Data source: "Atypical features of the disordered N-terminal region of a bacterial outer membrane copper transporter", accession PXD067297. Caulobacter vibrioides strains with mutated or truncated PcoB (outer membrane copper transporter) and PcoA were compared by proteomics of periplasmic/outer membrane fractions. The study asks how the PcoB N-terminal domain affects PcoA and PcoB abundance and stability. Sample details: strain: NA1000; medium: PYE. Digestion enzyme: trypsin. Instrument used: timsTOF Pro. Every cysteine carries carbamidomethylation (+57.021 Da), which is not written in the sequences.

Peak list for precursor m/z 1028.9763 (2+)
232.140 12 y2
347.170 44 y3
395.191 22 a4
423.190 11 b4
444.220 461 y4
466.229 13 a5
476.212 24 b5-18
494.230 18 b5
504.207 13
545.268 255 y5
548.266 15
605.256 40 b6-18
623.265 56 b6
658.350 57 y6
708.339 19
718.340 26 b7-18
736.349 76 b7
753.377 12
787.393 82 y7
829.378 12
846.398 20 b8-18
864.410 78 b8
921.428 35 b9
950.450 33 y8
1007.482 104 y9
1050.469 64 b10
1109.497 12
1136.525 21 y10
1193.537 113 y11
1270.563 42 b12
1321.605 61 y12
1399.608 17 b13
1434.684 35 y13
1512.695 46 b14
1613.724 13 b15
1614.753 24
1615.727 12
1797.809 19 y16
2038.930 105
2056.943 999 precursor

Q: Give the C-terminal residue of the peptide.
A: Arginine, written R.

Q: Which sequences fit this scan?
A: TSAYAELQGEGYEITPN[+0.9840]GR, 95%

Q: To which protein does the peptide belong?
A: Stalk-specific protein X (stpX, A0A0H3C927), residues 260 to 278.

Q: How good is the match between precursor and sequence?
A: m/z (calc) = 1028.9765; error = -0.2 ppm.